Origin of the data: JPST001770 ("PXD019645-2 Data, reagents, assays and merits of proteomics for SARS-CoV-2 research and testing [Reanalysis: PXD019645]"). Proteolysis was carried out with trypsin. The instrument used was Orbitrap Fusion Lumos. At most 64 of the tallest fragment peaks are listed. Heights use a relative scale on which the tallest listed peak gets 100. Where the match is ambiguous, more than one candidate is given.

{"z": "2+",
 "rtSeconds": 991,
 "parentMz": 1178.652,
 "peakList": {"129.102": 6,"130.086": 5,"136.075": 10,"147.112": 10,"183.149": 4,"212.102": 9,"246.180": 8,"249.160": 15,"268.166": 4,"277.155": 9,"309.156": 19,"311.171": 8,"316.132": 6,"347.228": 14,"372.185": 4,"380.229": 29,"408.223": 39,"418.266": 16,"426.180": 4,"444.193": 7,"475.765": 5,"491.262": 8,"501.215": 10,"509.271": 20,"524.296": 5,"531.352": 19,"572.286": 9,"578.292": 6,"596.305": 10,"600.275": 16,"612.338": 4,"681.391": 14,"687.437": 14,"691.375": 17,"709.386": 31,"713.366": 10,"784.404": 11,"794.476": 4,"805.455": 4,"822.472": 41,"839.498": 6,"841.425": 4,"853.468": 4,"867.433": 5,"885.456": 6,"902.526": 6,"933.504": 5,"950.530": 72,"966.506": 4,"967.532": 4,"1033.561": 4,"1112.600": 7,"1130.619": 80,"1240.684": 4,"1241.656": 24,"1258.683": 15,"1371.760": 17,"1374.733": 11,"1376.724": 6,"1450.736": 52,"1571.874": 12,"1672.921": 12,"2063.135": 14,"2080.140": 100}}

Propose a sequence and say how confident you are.
- YLPPNVTSLIQPMSQGVLATVK (near certain, 99%)

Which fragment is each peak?
129.102	y1-H2O
130.086	y1-NH3
136.075	imm(Y)
147.112	y1
212.102	internal PN
246.180	y2
249.160	a2
277.155	b2
309.156	internal PPN
311.171	internal PNV
316.132	internal PMS
347.228	y3
372.185	internal SQGV
408.223	internal PPNV
418.266	y4
509.271	internal PPNVT
531.352	y5
596.305	internal PPNVTS
600.275	internal PMSQGV
687.437	y7
902.526	y9
1033.561	y10
1112.600	y11-H2O
1130.619	y11
1241.656	y12-NH3
1258.683	y12
1371.760	y13
1571.874	y15
1672.921	y16
2080.140	y20

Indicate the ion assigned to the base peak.
Peak m/z 2080.140 -> y20: the last 20 residues (PPNVTSLIQPMSQGVLATVK), charge 1+.

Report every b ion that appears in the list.
b2.

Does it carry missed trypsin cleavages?
Count: 0.

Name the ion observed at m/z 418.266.
mz=418.266; ion=y4; description=the last 4 residues (ATVK), charge 1+